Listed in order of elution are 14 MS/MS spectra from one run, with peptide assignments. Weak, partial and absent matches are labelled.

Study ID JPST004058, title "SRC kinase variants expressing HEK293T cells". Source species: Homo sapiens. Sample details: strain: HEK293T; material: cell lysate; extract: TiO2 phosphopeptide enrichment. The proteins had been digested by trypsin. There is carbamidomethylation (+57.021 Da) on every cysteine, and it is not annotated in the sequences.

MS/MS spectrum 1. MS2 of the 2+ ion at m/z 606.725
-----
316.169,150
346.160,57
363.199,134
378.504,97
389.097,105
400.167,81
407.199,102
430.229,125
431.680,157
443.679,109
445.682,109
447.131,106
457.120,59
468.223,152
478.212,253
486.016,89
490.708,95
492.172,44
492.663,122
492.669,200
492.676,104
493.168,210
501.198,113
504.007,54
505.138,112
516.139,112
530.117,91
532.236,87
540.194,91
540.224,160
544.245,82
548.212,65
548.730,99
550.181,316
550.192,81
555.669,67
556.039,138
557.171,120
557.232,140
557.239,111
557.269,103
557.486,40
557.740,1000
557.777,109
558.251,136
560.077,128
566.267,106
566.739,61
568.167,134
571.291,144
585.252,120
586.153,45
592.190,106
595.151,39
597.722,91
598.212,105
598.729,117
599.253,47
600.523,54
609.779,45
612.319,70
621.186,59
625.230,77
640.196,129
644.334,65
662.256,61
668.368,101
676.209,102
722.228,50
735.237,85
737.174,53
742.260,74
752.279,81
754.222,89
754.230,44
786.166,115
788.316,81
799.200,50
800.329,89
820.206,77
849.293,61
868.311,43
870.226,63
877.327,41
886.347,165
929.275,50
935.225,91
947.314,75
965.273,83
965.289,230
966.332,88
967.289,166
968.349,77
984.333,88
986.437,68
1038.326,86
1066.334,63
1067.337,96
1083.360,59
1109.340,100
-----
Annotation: y4 at 478.212, y8 at 984.333, y8++ at 492.669, y9++ at 550.181, b6 at 735.237, b8 at 965.289, b9 at 1066.334, y3-NH3 at 346.160, y6-H3PO4 at 662.256, y7-H3PO4++ at 400.167, y8-H3PO4 at 886.347, y8-H2O at 966.332, y8-H3PO4++ at 443.679, y9-H3PO4++ at 501.198, b7-H3PO4 at 752.279, b9-H3PO4 at 968.349, prec-H3PO4++ at 557.740, prec-H2O++ at 597.722, prec-NH3++ at 598.212, y8++ isotope at 493.168
Interpretation: LDSHS(ph)DDDTK 90%; or LDS(ph)HSDDDTK 10%

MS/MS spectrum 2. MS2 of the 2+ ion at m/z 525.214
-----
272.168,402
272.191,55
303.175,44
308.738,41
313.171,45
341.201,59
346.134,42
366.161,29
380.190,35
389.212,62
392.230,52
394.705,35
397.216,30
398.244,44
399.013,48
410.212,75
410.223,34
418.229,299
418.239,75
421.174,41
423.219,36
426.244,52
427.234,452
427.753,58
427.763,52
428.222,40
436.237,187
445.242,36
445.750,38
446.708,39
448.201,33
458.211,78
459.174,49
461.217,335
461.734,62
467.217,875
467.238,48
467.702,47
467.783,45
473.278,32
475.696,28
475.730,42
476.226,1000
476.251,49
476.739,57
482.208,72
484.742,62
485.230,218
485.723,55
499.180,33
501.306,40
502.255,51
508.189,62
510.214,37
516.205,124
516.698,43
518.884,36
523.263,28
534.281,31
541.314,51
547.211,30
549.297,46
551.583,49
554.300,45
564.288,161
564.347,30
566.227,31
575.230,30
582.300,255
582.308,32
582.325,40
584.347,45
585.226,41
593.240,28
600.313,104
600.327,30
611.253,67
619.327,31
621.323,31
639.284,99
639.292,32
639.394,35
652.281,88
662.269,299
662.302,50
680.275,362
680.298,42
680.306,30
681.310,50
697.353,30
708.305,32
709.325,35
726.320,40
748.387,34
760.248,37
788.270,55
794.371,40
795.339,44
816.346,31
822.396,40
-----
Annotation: y2 at 272.168, y5 at 639.284, y6 at 726.320, b5 at 611.253, y4-H3PO4 at 428.222, y4-H2O at 508.189, y5-H3PO4 at 541.314, y6-H2O at 708.305, b4-H3PO4 at 426.244, b5-H2O at 593.240, b6-H3PO4 at 680.275, b6-H2O at 760.248, prec-H3PO4++ at 476.226, prec-H2O++ at 516.205, prec-NH3++ at 516.698
Interpretation: S(ph)RSLSS(ph)PR 80%; or SRS(ph)LSS(ph)PR 20%

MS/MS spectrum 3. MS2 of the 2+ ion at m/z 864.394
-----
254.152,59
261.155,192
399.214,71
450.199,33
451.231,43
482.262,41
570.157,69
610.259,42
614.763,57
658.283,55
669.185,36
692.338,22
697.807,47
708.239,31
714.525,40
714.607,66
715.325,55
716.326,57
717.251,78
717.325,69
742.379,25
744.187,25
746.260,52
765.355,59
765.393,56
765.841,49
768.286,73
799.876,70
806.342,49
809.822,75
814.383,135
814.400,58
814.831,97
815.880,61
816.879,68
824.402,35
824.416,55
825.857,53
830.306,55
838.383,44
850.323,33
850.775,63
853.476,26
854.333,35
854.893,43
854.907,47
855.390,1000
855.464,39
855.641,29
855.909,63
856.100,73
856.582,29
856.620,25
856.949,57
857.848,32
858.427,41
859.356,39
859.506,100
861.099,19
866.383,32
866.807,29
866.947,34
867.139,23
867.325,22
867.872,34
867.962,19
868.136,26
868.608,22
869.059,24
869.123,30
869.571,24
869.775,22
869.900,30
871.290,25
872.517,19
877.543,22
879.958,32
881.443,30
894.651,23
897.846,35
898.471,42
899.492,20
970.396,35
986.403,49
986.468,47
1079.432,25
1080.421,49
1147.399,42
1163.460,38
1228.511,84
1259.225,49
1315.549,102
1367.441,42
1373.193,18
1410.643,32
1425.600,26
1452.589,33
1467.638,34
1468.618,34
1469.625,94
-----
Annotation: y2 at 261.155, y7 at 830.306, y8 at 986.403, y10 at 1228.511, y10++ at 614.763, y11 at 1315.549, y11++ at 658.283, y14++ at 799.876, b7 at 742.379, b8 at 898.471, b13 at 1467.638, y12-H2O at 1410.643, b5-H2O at 482.262, b8-NH3 at 881.443, prec-H2O++ at 855.390, NQR internal at 399.214
Interpretation: EAVLSNQRPGY(ph)GDNK 90%

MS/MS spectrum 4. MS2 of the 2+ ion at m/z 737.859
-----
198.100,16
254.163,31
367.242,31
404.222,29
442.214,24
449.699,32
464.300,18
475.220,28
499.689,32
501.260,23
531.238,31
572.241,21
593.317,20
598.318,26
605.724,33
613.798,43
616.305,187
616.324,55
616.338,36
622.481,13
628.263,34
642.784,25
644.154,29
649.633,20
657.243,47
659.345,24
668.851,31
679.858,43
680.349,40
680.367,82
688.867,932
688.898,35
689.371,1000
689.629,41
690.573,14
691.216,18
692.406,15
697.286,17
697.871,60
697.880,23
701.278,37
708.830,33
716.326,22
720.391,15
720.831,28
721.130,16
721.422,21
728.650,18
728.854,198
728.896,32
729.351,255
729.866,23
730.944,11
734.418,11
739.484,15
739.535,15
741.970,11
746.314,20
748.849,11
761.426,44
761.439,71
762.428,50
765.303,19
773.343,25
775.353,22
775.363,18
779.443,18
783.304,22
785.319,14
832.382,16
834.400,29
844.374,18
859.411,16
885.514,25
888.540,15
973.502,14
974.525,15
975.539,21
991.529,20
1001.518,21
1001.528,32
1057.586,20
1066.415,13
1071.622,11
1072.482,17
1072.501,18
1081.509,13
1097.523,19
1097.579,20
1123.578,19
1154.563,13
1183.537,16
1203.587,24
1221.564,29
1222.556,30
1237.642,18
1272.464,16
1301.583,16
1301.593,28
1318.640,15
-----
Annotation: y3 at 404.222, y5 at 616.305, y6 at 783.304, y10 at 1221.564, b2 at 254.163, b3 at 367.242, b4 at 464.300, b6 at 692.406, b7 at 859.411, y6-H2O at 765.303, y10-H3PO4 at 1123.578, y11-NH3 at 1301.583, b7-H3PO4 at 761.426, b9-H3PO4 at 973.502, prec-H3PO4++ at 688.867, prec-H2O++ at 728.854, prec-NH3++ at 729.351, prec-H3PO4++ isotope at 689.371
Interpretation: RPLPVES(ph)PDTQR 98%

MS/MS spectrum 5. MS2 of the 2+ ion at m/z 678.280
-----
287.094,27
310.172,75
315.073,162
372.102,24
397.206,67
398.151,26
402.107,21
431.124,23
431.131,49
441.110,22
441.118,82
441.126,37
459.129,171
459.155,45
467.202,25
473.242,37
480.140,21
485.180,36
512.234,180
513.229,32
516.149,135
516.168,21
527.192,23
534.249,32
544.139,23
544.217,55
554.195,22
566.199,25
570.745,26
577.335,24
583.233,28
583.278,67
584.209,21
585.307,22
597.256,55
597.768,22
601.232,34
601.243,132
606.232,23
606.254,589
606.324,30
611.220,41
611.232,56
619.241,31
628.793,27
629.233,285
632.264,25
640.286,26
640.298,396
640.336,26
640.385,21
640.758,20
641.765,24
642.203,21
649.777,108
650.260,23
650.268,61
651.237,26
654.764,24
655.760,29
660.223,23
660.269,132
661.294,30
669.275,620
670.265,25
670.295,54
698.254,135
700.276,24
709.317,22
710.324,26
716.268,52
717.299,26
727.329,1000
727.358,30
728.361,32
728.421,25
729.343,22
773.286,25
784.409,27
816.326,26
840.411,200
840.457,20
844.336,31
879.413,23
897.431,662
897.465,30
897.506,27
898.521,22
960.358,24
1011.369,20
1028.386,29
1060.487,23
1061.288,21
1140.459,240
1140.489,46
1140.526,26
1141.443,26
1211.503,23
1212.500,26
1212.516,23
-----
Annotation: y2 at 310.172, y3 at 397.206, y4 at 512.234, y5 at 583.278, y6 at 640.298, y7 at 727.329, y8 at 840.411, y9 at 897.431, y10 at 1140.459, y10++ at 570.745, y11 at 1211.503, y11++ at 606.254, y12++ at 649.777, b4 at 459.129, b5 at 516.149, b6 at 629.233, b7 at 716.268, b8 at 773.286, b9 at 844.336, y7-H2O at 709.317, y9-H2O at 879.413, y11-H2O++ at 597.256, y12-H2O++ at 640.758, b4-H2O at 441.118, b6-H2O at 611.220, b7-H2O at 698.254, b11-H2O at 1028.386, a4 at 431.131, a6 at 601.243, a9 at 816.326, prec-H2O++ at 669.275, AY(ph) internal at 315.073, SAY(ph) internal at 402.107, AY(ph)GL internal at 485.180, y11 isotope at 1212.500, y11 isotope at 1212.516
Interpretation: GSAY(ph)GLSGADSYK 99%

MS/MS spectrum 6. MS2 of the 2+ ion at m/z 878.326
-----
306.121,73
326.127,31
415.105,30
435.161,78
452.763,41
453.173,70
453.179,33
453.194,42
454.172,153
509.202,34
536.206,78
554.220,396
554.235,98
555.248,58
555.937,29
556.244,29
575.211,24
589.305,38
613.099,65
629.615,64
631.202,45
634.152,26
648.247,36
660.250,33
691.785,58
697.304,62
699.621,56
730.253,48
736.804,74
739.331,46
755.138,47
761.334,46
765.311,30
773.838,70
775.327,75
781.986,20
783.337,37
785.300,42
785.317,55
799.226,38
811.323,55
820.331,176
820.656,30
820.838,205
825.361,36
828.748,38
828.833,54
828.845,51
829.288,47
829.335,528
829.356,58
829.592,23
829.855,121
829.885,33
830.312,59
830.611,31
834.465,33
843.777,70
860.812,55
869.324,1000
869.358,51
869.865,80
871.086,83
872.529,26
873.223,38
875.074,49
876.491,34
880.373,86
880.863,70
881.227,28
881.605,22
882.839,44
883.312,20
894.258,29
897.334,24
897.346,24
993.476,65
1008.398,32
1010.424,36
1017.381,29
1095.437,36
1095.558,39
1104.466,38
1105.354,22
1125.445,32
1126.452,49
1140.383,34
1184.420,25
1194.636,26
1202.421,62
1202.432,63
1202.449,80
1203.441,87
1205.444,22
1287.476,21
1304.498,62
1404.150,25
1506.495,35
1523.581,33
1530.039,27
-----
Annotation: y5 at 631.202, y9 at 1105.354, y10 at 1202.432, y13++ at 785.300, b4 at 453.173, b5 at 554.220, b8 at 897.346, b9 at 1010.424, b10 at 1125.445, y6-H3PO4 at 648.247, y7-H3PO4 at 761.334, y10-H3PO4 at 1104.466, y10-H2O at 1184.420, b3-H2O at 306.121, b4-H2O at 435.161, b5-H2O at 536.206, prec-H3PO4++ at 829.335, prec-H2O++ at 869.324, y10 isotope at 1203.441
Interpretation: EGHETPMDIDS(ph)DDSK 55%; or EGHETPMDIDSDDS(ph)K 45%

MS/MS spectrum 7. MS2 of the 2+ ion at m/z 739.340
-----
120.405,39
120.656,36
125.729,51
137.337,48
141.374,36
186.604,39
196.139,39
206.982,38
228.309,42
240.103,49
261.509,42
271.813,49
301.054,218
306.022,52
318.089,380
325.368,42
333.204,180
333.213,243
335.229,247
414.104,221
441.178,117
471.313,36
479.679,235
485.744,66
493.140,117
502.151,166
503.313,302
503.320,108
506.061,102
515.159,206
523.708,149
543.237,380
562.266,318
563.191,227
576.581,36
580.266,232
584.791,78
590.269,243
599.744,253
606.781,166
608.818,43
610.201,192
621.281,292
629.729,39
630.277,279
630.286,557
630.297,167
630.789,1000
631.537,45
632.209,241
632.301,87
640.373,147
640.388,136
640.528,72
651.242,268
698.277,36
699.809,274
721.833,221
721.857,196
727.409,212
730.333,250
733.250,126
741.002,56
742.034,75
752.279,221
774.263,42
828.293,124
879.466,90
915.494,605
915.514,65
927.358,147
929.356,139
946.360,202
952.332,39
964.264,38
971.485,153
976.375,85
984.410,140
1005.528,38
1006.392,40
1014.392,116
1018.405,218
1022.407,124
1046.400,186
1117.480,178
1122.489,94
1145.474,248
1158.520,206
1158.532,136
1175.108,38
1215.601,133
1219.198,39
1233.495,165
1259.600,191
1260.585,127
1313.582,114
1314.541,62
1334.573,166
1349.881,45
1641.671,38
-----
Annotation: y3 at 333.213, y5 at 503.320, y6 at 640.373, y7 at 727.409, y9 at 915.494, y10 at 1158.520, y11++ at 630.286, b4 at 563.191, b9 at 1046.400, b9++ at 523.708, b10 at 1145.474, y11-H2O++ at 621.281, b5-H2O at 632.209, b6-H2O at 733.250, a9 at 1018.405, a10 at 1117.480, prec-H2O++ at 730.333
Interpretation: AFTY(ph)STSHAVSVK 99%

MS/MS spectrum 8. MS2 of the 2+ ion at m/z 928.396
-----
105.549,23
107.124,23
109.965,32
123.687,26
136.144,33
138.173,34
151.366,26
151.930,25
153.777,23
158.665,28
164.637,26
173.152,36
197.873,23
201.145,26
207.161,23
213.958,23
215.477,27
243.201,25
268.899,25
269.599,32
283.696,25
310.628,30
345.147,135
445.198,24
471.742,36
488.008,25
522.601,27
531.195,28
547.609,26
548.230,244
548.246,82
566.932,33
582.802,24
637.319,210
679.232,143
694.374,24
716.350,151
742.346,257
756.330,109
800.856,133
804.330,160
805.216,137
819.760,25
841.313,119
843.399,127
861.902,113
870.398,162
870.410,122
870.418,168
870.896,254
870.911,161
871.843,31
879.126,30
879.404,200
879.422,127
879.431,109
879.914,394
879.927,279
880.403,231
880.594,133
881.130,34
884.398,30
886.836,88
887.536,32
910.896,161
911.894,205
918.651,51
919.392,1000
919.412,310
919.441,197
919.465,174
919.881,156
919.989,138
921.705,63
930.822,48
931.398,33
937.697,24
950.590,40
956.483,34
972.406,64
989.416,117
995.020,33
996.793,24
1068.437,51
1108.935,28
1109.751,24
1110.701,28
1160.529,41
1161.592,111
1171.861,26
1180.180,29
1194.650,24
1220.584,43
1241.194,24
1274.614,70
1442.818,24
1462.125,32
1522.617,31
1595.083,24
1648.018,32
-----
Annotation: y4 at 548.230, y6 at 756.330, y7 at 884.398, y9 at 1160.529, y10++ at 637.319, y12++ at 716.350, b8 at 972.406, y4-NH3 at 531.195, b6-NH3 at 679.232, b7-H2O at 841.313, prec-H3PO4++ at 879.404, prec-H2O++ at 919.392, prec-NH3++ at 919.881
Interpretation: EQS(ph)GTIYLQHADEER 75%; or EQSGT(ph)IYLQHADEER 10%

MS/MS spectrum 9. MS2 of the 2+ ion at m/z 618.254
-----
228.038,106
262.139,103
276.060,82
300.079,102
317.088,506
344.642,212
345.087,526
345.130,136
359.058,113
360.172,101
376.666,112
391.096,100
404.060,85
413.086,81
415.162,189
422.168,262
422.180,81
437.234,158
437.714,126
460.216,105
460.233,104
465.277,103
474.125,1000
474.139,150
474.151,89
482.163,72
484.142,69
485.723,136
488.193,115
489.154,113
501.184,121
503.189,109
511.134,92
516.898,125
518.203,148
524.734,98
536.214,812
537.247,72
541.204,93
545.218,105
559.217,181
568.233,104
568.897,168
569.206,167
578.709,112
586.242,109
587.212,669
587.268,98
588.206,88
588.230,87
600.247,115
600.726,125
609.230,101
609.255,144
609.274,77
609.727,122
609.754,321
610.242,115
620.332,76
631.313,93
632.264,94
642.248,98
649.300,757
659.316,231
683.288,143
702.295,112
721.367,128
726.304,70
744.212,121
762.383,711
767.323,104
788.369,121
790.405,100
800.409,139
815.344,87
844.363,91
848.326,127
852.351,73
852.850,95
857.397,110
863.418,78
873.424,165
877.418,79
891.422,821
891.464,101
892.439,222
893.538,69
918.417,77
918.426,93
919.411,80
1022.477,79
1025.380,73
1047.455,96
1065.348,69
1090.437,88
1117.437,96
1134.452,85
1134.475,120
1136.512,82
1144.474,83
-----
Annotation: y2 at 262.139, y3 at 422.168, y4 at 536.214, y5 at 649.300, y6 at 762.383, y7 at 891.422, y8 at 1134.452, b2 at 345.087, b3 at 474.125, b4 at 587.212, y4-H2O at 518.203, y5-NH3 at 632.264, y7-H2O at 873.424, y8-NH3 at 1117.437, y8-NH3++ at 559.217, b4-H2O at 569.206, a2 at 317.088, prec-H2O++ at 609.255, LNCD internal at 503.189
Interpretation: TY(ph)ELLNCDK 99%

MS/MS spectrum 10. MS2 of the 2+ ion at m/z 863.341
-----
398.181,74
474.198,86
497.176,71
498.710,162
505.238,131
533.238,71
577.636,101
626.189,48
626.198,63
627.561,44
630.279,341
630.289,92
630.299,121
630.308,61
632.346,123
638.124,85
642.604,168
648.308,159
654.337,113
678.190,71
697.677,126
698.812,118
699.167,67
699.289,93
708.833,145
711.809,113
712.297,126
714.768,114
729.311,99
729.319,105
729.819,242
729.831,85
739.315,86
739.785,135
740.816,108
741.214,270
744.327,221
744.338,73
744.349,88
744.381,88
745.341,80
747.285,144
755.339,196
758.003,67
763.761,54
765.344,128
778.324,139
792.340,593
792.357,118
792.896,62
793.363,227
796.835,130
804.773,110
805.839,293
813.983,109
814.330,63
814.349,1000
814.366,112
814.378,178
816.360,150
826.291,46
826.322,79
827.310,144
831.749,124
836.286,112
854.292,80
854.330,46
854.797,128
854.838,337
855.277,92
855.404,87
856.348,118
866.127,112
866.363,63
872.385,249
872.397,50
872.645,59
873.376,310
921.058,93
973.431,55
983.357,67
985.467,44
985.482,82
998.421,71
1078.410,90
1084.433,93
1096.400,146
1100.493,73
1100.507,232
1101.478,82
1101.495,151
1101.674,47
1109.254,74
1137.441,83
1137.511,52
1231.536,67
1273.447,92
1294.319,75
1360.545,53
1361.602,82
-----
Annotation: y6 at 630.289, y7 at 744.327, y8 at 872.385, y9 at 985.467, y10 at 1100.493, y11 at 1231.536, y13++ at 729.319, b5 at 626.189, b6 at 741.214, b7 at 854.292, b9 at 1096.400, b7-H2O at 836.286, b9-H3PO4 at 998.421, prec-H3PO4++ at 814.349, prec-H2O++ at 854.330, prec-NH3++ at 854.838
Interpretation: TS(ph)PEMDIQNPDDGAR 85%; or T(ph)SPEMDIQNPDDGAR 15%

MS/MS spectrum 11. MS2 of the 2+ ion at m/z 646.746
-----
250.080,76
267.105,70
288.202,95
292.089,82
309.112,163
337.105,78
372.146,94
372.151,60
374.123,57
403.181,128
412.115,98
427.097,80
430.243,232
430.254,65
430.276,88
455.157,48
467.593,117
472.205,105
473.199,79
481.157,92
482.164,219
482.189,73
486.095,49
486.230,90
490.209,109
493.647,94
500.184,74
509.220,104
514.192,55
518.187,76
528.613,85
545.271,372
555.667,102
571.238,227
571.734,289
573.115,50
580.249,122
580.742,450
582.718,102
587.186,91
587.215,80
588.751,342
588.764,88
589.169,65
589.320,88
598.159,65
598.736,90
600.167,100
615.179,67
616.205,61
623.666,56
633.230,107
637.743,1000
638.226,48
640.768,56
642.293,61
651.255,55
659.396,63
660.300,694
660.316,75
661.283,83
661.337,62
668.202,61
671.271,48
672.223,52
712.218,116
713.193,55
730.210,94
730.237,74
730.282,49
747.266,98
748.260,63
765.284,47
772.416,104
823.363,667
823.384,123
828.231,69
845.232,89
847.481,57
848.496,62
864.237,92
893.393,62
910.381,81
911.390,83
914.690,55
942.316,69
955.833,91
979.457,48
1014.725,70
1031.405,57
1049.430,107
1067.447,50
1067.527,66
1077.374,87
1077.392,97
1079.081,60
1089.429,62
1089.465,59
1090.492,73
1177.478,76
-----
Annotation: y3 at 430.243, y4 at 545.271, y5 at 660.300, y6 at 823.363, y8 at 1077.392, y9++ at 582.718, y5-H2O at 642.293, y6-H2O++ at 403.181, y8-H3PO4++ at 490.209, b4-H3PO4 at 372.151, b5-H2O at 615.179, b6-H2O at 730.210, b7-H2O at 845.232, prec-H2O++ at 637.743, prec-NH3++ at 638.226, SYDD internal at 481.157, DDPW internal at 514.192
Interpretation: QSS(ph)SYDDPWK 75%; or QSSS(ph)YDDPWK 15%; or QS(ph)SSYDDPWK 5%

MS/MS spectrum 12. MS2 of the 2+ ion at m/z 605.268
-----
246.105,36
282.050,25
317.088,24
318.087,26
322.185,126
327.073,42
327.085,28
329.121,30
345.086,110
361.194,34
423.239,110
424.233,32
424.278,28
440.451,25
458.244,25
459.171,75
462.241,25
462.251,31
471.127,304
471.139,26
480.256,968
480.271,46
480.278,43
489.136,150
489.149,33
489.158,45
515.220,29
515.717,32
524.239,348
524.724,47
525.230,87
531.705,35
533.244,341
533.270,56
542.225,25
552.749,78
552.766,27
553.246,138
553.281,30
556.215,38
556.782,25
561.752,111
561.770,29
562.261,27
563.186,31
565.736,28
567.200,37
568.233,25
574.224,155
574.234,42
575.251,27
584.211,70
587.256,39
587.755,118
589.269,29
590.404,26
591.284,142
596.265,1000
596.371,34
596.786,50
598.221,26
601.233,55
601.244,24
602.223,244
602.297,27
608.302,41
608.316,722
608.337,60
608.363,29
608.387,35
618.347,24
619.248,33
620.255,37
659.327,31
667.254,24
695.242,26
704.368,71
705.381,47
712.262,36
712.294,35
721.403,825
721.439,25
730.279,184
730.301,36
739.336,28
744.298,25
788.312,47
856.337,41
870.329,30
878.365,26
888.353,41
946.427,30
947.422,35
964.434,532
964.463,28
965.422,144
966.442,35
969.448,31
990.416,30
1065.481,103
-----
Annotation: y2 at 322.185, y3 at 423.239, y4 at 480.256, y5 at 608.316, y6 at 721.403, y7 at 964.434, y8 at 1065.481, y8++ at 533.244, y9++ at 561.752, b3 at 246.105, b4 at 489.136, b5 at 602.223, b6 at 730.279, b8 at 888.353, y4-H2O at 462.241, y5-NH3 at 591.284, y6-NH3 at 704.368, y7-H2O at 946.427, y8-H2O++ at 524.239, y8-NH3++ at 524.724, y9-H2O++ at 552.749, y9-NH3++ at 553.246, b4-H2O at 471.127, b5-H2O at 584.211, b6-H2O at 712.262, b8-H2O at 870.329, prec-H2O++ at 596.265, TY(ph)-CO internal at 317.088, TY(ph)-H2O internal at 327.073, TY(ph) internal at 345.086, y7-H2O isotope at 947.422
Interpretation: SGTY(ph)LQGTFR 99%

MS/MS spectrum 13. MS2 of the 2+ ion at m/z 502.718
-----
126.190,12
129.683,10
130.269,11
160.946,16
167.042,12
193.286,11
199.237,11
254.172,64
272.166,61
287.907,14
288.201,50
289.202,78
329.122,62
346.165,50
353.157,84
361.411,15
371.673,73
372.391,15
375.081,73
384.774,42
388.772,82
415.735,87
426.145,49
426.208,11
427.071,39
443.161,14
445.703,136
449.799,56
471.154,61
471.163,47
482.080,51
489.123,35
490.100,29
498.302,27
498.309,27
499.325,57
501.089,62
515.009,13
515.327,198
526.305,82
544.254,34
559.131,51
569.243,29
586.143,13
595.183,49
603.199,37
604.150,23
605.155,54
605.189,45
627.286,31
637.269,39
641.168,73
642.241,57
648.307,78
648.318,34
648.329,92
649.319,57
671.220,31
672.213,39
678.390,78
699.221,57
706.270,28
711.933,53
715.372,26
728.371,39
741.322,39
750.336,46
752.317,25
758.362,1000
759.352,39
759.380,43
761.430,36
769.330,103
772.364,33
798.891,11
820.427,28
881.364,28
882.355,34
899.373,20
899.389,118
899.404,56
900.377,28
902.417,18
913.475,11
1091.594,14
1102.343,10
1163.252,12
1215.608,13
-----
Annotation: y2 at 288.201, y4 at 515.327, y5 at 758.362, b3 at 490.100, b4 at 604.150, y4-NH3 at 498.302, y5-NH3 at 741.322, b4-H2O at 586.143, b5-H2O at 699.221, Y(ph)NI internal at 471.163
Interpretation: DMY(ph)NIIR 95%

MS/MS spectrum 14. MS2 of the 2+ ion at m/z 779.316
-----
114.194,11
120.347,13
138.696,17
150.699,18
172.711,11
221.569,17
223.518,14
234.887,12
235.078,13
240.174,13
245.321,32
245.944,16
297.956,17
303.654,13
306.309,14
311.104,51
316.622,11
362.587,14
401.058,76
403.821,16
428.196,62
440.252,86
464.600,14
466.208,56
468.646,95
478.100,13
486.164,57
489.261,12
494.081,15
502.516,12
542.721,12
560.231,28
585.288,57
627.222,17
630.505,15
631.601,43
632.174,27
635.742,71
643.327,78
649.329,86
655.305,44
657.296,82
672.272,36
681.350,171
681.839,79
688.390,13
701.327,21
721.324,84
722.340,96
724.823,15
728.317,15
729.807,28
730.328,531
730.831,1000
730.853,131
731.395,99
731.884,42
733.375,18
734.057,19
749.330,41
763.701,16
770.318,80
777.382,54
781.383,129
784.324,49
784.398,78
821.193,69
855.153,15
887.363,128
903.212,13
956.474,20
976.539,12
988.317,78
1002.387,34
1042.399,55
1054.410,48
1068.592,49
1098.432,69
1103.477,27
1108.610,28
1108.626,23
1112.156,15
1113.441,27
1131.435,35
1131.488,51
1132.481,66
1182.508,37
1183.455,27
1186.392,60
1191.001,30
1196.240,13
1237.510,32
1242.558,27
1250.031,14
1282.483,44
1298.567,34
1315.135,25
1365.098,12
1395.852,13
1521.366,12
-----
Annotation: b7 at 887.363, b8 at 1002.387, b9 at 1131.435, b9-H2O at 1113.441, prec-H3PO4++ at 730.328, prec-H2O++ at 770.318
Interpretation: S(ph)RSFTLDDES(ph)LK 65%; or SRS(ph)FTLDDES(ph)LK 10%